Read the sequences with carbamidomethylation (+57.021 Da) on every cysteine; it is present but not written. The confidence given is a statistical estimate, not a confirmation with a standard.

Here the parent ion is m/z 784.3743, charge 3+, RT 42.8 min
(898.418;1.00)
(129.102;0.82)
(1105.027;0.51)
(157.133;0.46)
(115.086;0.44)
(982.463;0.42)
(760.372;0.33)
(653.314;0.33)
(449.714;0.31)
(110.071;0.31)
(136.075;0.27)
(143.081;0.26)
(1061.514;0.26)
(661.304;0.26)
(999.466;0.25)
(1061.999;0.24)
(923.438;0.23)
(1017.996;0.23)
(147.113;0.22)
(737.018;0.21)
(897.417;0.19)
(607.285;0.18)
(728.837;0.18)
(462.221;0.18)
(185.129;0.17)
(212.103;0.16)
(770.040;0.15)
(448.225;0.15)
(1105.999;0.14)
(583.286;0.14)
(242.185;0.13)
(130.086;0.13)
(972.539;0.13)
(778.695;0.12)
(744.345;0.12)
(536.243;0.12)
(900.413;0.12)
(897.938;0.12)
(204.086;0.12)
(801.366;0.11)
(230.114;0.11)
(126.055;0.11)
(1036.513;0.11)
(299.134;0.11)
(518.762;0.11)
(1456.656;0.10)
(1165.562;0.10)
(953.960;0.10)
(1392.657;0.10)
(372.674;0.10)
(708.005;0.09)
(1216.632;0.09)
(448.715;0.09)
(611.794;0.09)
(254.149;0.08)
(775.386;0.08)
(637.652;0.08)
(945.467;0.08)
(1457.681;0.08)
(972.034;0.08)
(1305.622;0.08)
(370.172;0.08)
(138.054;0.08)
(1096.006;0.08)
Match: (+43.01)-VSSAGLSLKKEEEEEEEEASK
Confidence: 0.35
Neutral mass: 2350.101 Da
Interpreted peaks:
ion	m/z
y1-18	129.102
y20^2	1105.027
a1	115.086
y17^2	982.463
b1	143.081
y19^2	1061.514
y18^2	1017.996
y1	147.113
y20^3	737.018
y15^2	897.417
b2-18	212.103
y1-17	130.086
prec-17^3	778.695
b2	230.114
b3-18	299.134
y16^2	953.960
y19^3	708.005
b4-18	370.172
y20-18^2	1096.006

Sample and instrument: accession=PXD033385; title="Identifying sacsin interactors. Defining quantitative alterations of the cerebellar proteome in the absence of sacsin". Species in the dataset: Homo sapiens and Mus musculus. Digestion of the proteins employed trypsin. Fragmented using HCD.